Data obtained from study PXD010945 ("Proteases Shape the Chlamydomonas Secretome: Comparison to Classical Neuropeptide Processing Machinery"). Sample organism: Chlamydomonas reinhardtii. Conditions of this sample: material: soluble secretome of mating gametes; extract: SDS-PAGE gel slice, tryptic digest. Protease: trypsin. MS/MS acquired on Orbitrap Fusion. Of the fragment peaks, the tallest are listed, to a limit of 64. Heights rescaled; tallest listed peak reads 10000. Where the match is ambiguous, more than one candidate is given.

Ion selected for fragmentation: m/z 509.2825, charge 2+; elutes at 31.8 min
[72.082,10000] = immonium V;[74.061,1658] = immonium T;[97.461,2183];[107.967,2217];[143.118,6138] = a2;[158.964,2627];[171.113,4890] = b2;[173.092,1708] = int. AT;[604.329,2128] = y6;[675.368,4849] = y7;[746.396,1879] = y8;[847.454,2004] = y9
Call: VATAAAADVTK (0.90)
Chemical formula: C43H76N12O16
Calculated monoisotopic mass: 1016.5502 Da
Bond coverage: 4 of 10
Protein: Uncharacterized protein (CHLRE_03g145647v5, A0A2K3DVC5)
Residues: 626-636
Measured neutral mass: 1016.550 Da